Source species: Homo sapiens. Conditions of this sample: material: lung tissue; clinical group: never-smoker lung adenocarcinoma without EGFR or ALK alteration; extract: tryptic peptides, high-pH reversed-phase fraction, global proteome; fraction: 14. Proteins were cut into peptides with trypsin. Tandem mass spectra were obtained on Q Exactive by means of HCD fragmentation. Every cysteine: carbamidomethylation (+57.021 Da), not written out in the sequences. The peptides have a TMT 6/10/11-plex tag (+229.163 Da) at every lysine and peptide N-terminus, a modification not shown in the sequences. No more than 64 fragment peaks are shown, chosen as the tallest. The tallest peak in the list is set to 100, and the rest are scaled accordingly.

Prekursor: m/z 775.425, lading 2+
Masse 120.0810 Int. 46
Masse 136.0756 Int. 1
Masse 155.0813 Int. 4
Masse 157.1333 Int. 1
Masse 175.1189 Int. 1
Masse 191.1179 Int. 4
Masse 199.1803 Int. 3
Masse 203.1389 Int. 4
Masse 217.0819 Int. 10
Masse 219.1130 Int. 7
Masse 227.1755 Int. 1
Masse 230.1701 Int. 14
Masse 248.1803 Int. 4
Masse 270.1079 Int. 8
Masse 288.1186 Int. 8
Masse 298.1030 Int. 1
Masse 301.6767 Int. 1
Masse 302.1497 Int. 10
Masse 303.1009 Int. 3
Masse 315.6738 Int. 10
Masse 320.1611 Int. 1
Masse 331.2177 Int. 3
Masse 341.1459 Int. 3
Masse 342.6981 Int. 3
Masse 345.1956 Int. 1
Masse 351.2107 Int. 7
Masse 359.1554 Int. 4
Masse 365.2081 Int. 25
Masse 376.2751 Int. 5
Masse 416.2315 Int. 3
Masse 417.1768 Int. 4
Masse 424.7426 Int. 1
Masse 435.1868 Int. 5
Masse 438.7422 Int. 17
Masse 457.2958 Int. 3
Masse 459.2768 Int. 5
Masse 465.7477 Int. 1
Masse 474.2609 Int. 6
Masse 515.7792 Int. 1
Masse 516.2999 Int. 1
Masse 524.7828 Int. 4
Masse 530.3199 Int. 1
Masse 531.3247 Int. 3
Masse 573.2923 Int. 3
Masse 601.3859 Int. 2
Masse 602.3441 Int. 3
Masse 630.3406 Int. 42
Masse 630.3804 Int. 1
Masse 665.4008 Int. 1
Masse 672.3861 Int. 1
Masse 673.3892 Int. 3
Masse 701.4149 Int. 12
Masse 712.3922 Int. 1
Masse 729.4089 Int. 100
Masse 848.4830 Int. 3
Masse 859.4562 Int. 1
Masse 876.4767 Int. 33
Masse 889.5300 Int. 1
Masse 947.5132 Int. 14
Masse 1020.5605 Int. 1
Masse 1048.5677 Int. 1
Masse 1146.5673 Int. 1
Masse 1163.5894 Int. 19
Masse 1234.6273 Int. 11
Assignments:
203.14  y2 +LA
331.22  b1 +T
459.28  b2 +Q
516.30  b3 +G
630.34  b4 +N
729.41  b5 +V
876.48  b6 +F
947.51  b7 +A
1048.57  b8 +T
1163.59  b9 +D
1234.63  b10 +A
859.46  b6-NH3
1146.57  b9-NH3
602.34  a4
701.41  a5
848.48  a6
1020.56  a8
191.12  int FA-CO
199.18  int IL-CO
217.08  int TD
219.11  int FA
227.18  int IL
270.11  int ATD-H2O
288.12  int ATD
302.15  int FAT-H2O
320.16  int FAT
359.16  int ATDA
435.19  int FATD
120.08  immonium F
230.17  tag ion
Possible identities:
1) TQGNVFATDAILA (99%)
Chemical formula: C66[13C]4H113N16[15N]O22
Theoretical neutral mass: 1548.8351 Da
Bond coverage: 11 of 12
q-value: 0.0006
Protein: Eukaryotic translation initiation factor 3 subunit D (EIF3D, O15371)
Species: Homo sapiens
Observed mass: 1548.835 Da
Termini: one end was not made by the enzyme
Order not shown by the fragments: L12-A13